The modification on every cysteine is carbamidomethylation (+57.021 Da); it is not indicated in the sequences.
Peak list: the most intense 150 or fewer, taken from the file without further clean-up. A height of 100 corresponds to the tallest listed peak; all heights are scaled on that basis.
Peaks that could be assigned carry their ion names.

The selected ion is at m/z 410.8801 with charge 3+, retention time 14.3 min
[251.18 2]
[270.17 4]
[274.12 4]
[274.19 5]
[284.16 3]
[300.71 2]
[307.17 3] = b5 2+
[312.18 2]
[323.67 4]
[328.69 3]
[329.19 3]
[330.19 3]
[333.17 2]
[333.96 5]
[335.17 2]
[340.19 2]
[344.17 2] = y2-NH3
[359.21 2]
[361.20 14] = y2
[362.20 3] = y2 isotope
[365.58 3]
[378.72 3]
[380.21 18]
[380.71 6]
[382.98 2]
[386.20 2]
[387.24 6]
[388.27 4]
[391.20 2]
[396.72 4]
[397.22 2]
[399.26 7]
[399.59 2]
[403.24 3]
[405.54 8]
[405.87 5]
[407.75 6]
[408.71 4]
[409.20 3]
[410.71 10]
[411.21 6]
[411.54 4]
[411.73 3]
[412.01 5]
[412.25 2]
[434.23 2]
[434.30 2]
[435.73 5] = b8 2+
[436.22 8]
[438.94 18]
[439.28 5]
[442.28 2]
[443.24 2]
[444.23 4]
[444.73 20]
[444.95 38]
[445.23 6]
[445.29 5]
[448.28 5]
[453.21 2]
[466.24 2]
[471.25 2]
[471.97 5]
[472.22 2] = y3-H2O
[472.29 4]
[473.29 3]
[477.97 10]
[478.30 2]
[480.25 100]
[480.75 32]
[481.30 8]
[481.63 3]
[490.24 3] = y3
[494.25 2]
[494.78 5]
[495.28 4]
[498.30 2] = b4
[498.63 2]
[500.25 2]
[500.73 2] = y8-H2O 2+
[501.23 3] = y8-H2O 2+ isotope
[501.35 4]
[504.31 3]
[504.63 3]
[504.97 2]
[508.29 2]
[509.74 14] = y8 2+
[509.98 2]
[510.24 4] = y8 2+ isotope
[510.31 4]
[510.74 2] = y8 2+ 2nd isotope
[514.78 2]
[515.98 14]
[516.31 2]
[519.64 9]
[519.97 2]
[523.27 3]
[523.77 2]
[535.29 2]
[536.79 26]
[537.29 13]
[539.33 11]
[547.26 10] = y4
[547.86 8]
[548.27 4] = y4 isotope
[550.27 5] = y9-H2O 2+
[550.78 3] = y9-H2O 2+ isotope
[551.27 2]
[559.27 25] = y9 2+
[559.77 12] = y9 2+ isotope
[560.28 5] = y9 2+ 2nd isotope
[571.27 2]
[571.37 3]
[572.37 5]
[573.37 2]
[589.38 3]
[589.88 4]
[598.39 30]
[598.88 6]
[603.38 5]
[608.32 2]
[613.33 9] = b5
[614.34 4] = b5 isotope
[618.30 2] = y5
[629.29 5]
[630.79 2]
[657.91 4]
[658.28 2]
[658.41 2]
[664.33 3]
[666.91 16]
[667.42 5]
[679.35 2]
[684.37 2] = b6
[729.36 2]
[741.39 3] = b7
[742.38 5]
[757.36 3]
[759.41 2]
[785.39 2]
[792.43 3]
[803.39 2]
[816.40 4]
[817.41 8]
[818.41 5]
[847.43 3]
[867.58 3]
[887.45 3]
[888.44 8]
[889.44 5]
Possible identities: {"LVREDAGEWR": "90%"}
Mods: none; Molecular formula: C53H83N17O17; Calculated mass: 1229.6153 Da; Mass error: +2.6 ppm; Share of listed intensity explained: 16%; Bonds covered: 7 of 9; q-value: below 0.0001; From protein: FHA domain/tetratricopeptide repeat protein (MXAN_5591, Q1D0U3); Protein positions: 219-228; Observed mass: 1229.618 Da

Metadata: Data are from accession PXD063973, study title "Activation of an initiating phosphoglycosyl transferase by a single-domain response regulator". Taxonomy: Myxococcus xanthus DK 1622. Experimental condition: strain: DK1622 background; material: cells. The digesting enzyme was trypsin. Fragmentation was carried out by HCD, with Orbitrap Exploris 480 as the instrument.